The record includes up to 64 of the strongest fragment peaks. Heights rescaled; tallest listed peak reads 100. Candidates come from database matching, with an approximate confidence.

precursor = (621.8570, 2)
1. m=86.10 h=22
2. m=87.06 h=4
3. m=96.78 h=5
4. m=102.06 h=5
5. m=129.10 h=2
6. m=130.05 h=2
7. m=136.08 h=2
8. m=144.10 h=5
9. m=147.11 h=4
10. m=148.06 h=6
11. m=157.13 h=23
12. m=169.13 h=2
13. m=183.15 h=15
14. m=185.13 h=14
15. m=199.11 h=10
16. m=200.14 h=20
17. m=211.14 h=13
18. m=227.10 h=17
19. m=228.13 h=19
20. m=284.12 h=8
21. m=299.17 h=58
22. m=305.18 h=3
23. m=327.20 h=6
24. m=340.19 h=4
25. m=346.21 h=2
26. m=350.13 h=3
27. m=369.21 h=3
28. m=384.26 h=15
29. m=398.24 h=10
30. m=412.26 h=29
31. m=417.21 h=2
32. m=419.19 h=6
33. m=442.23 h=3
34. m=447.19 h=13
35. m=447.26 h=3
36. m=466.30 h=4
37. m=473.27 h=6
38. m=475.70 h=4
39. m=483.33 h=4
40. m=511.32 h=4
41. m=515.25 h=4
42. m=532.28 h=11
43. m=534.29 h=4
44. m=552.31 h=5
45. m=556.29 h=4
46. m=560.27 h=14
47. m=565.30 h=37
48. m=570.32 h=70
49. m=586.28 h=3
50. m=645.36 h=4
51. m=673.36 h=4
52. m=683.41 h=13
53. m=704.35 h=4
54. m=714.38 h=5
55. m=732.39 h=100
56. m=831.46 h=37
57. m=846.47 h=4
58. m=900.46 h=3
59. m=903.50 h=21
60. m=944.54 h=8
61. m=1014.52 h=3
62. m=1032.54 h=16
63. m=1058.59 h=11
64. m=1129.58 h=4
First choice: AINIVPTSTGAAK 0.99
Modified residues: none | Chemical formula: C54H95N15O18 | Monoisotopic mass: 1241.6980 Da | Precursor error: +1.2 ppm | Specificity: one end was not made by the enzyme | Order taken from the database: A1-I2, P6-T7, G10-A12
Assignments:
86.10	immonium L/I
87.06	immonium N
129.10	y_1-H2O
147.11	y_1
157.13	a_2
185.13	b_2
199.11	internal PT
200.14	y_2-H2O
228.13	internal IN
299.17	b_3
327.20	internal NIV
346.21	y_4
384.26	a_4
412.26	b_4
447.26	y_5
483.33	a_5
511.32	b_5
515.25	internal PTSTGA
534.29	y_6
714.38	y_8-H2O
732.39	y_8
831.46	y_9
944.54	y_10
1058.59	y_11

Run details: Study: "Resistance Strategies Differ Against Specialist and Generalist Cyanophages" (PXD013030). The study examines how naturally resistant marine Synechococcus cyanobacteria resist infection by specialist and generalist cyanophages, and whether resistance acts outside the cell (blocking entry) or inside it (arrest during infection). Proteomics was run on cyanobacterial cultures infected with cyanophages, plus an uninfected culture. The digestion used trypsin. Fragment spectra were generated by HCD and measured on Q Exactive.